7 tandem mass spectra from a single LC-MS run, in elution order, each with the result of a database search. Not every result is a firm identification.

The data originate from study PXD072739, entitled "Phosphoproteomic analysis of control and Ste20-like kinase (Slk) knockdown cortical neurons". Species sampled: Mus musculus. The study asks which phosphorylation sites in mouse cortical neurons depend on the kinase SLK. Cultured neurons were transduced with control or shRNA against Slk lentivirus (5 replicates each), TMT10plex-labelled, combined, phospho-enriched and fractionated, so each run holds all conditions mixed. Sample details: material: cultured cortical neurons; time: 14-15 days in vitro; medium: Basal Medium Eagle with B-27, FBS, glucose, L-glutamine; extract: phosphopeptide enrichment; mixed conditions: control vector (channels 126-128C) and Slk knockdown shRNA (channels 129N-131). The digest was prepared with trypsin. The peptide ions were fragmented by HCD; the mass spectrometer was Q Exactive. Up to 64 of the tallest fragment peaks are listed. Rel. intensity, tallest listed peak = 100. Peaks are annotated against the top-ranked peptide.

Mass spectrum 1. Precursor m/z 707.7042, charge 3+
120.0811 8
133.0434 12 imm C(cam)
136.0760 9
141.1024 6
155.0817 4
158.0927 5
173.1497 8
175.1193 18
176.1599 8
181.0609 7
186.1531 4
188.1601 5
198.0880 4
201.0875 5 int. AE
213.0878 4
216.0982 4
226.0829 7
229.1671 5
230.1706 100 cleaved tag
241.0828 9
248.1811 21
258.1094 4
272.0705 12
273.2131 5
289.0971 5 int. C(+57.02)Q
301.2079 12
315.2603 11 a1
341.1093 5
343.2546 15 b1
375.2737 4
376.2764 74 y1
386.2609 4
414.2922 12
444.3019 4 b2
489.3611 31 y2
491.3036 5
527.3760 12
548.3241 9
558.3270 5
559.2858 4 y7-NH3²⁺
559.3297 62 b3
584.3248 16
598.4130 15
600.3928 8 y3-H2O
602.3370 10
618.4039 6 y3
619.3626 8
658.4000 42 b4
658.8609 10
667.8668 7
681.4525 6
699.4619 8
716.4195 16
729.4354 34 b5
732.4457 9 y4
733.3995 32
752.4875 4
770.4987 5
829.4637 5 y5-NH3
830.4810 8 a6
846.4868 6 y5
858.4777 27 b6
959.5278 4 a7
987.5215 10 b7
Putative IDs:
- (+229.16)-LTDVAEEC(+57.02)QNNQ(+0.98)LK(+229.16) (strong, 95%)
Formula: C83[13C]8H151N21[15N]2O32S
Monoisotopic mass: 2120.0825 Da
Measured neutral mass: 2120.091 Da

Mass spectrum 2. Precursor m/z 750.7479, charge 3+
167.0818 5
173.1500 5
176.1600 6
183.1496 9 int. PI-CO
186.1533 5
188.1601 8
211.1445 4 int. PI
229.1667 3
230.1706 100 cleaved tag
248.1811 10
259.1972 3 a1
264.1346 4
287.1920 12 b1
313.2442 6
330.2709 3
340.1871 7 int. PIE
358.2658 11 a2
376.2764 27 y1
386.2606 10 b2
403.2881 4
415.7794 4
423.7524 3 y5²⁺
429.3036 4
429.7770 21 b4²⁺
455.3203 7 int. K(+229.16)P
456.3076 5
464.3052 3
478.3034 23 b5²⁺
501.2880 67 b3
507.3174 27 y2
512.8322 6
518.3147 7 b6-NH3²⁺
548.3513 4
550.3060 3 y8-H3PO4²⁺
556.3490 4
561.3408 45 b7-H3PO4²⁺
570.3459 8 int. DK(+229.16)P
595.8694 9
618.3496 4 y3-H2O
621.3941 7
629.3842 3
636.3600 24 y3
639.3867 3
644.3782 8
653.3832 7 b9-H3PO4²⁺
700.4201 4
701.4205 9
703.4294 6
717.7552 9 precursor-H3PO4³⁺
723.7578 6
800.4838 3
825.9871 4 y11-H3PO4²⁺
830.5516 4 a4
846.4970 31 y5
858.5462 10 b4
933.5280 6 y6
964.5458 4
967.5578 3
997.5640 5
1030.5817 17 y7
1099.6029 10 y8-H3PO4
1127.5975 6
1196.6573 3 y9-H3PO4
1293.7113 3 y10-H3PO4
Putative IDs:
- (+229.16)-GVDK(+229.16)PPS(+79.97)PSPIEMK(+229.16) as its M+1 isotope (very strong, 99%)
Formula: C89[13C]12H169N19[15N]3O30PS
Monoisotopic mass: 2248.2147 Da
Measured neutral mass: 2249.222 Da (M+1 peak)

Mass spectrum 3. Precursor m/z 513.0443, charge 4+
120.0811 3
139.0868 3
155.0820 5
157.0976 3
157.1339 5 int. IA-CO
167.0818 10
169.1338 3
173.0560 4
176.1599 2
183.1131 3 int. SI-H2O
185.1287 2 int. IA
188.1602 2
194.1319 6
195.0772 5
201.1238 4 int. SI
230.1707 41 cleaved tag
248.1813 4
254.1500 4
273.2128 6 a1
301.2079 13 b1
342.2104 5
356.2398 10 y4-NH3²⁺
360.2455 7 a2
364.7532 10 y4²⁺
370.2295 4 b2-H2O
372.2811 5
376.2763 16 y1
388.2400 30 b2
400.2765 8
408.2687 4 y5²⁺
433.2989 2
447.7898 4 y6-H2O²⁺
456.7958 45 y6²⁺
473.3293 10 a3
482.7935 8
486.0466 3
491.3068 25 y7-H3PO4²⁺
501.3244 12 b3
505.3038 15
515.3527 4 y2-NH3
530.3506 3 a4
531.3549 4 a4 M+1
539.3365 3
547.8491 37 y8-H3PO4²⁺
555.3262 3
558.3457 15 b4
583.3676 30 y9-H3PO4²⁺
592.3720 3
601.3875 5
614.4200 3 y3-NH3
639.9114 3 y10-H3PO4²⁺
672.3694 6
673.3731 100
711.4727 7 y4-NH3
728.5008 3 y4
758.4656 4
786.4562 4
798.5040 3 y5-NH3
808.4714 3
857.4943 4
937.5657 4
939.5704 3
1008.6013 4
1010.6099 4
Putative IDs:
- (+229.16)-ASIGNIALS(+79.97)PSPVRK(+229.16) as its M+1 isotope (moderate, 70%)
Measured neutral mass: 2048.148 Da (M+1 peak)

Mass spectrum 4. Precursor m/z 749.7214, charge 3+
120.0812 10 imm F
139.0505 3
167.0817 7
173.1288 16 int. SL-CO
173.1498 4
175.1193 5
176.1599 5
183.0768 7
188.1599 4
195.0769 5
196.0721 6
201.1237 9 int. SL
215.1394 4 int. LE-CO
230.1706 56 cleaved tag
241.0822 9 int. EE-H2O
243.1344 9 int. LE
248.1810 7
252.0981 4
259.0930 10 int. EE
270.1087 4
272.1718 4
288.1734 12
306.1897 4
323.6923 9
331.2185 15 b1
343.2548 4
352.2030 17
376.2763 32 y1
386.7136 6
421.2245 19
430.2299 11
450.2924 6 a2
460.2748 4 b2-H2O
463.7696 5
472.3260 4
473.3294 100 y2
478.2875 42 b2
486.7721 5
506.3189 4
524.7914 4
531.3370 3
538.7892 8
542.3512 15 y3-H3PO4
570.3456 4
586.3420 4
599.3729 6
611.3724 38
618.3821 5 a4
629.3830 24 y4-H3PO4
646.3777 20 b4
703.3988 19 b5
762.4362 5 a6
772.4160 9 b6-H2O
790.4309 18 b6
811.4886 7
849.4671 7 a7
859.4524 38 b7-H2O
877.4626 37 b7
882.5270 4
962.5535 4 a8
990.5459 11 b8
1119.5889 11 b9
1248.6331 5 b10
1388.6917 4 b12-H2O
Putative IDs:
- (+229.16)-TFPAGSSLEEASLSS(+79.97)PK(+229.16) as its M+1 isotope (strong, 95%)
Formula: C90[13C]8H159N20[15N]2O35P
Monoisotopic mass: 2245.1285 Da
Measured neutral mass: 2246.142 Da (M+1 peak)

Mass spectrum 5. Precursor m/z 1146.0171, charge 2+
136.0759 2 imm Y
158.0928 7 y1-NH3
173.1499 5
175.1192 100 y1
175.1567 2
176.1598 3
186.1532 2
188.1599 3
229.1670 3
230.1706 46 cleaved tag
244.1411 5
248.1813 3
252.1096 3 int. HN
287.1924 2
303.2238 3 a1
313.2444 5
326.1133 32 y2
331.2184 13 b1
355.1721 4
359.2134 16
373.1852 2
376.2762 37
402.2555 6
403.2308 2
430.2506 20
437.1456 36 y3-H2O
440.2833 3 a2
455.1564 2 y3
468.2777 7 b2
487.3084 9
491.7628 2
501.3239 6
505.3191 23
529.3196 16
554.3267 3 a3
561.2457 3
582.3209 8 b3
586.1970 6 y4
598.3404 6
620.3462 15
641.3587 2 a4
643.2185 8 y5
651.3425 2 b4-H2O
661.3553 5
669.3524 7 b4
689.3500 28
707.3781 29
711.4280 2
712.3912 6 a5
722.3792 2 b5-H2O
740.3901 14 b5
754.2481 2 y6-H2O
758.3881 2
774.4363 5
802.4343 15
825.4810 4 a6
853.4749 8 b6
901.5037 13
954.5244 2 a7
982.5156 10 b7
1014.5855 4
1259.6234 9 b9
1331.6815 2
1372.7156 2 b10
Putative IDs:
- (+229.16)-THNSALEYNIFEGMEC(+47.98)R (strong, 90%)
Formula: C93[13C]4H148N25[15N]O34S2
Monoisotopic mass: 2290.0197 Da
Measured neutral mass: 2290.020 Da

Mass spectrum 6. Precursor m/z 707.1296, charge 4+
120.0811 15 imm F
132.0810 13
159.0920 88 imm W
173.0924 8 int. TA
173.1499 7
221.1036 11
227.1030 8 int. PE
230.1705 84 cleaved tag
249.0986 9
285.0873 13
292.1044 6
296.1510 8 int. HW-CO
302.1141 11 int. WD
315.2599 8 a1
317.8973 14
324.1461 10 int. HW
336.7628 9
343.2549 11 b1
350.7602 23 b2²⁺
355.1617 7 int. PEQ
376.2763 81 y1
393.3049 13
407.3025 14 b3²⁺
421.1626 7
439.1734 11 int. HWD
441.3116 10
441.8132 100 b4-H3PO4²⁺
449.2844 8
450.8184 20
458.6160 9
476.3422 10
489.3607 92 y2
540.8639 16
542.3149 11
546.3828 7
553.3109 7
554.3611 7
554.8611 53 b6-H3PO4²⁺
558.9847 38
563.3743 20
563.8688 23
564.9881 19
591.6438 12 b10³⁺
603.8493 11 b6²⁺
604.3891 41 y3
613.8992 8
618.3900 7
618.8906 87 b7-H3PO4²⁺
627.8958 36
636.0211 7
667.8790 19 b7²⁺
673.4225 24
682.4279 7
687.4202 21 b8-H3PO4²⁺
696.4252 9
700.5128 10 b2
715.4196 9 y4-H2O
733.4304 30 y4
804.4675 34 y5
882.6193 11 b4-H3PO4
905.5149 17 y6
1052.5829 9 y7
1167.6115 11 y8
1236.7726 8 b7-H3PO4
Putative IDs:
- (+229.16)-LK(+229.16)IS(+79.97)PEQHWDFTAEDLK(+229.16) as its M+1 isotope (very strong, 99%)
Formula: C118[13C]12H202N26[15N]3O38P
Monoisotopic mass: 2823.4817 Da
Measured neutral mass: 2824.489 Da (M+1 peak)

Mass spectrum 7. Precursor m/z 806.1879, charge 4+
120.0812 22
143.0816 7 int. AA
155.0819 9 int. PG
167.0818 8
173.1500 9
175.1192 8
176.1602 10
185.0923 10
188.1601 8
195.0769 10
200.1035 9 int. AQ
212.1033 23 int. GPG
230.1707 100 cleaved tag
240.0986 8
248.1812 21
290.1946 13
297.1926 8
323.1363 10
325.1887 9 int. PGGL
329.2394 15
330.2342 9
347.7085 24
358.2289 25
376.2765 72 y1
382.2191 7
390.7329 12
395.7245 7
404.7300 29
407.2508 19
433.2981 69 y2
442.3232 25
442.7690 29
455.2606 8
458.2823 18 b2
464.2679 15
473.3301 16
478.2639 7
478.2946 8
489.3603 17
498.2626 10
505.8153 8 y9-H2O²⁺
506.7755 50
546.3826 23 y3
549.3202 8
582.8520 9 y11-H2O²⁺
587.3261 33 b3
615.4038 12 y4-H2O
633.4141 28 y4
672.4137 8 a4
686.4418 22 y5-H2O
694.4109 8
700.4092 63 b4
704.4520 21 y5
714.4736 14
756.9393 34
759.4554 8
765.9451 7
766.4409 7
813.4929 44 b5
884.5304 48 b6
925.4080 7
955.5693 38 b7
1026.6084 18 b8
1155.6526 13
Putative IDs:
- (+229.16)-LDEILAAAQQTISASES(+79.97)PGPGGLASLGK(+229.16) as its M+2 isotope (weak, 40%)
- (+229.16)-LDEILAAAQQT(+79.97)ISASESPGPGGLASLGK(+229.16) as its M+2 isotope (very weak, 10%)
- (+229.16)-LDEILAAAQQTIS(+79.97)ASESPGPGGLASLGK(+229.16) as its M+2 isotope (very weak, 10%)
- (+229.16)-LDEILAAAQQTISASESPGPGGLAS(+79.97)LGK(+229.16) as its M+2 isotope (very weak, 10%)
These differ only in where the modification sits.
Measured neutral mass: 3220.722 Da (M+2 peak)